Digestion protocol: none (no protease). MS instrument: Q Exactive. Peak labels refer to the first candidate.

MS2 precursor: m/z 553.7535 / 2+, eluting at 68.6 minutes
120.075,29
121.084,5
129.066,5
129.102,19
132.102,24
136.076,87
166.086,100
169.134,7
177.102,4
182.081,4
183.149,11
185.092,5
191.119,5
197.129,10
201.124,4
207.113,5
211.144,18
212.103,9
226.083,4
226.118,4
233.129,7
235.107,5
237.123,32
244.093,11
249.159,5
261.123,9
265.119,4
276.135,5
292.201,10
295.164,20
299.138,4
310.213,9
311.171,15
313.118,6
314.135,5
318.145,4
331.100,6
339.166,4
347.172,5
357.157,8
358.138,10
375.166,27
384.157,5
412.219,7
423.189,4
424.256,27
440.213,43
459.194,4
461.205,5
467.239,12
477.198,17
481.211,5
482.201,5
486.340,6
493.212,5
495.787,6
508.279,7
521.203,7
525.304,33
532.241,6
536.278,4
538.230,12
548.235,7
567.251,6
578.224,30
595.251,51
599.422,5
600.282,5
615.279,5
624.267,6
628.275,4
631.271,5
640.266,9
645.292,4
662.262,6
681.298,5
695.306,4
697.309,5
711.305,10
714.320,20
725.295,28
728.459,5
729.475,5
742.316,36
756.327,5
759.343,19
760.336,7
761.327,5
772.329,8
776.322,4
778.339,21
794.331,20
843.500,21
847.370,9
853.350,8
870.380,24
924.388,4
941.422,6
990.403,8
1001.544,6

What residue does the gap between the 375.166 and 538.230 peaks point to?
The gap comes to 163.064. The residue that fits is tyrosine (Y), residue mass 163.063.

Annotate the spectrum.
136.076  imm. Y
166.086  y1
212.103  b2
237.123  y2
347.172  a3
357.157  b3-H2O
358.138  b3-NH3
375.166  b3
384.157  internal YYG
481.211  internal PYYG
521.203  b4-NH3
538.230  b4
578.224  b5-NH3
595.251  b5
628.275  internal PYYGF
714.320  a6
725.295  b6-NH3
742.316  b6
853.350  b7-NH3
870.380  b7
924.388  b8-NH3
941.422  b8

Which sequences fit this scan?
NPYYGFQAF [0.99]

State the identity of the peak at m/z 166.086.
The ion at m/z 166.086 is y1, corresponding to the last residue (F), charge 1+.

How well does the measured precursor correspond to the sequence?
Theoretical m/z 553.7507; mass error +5.0 ppm.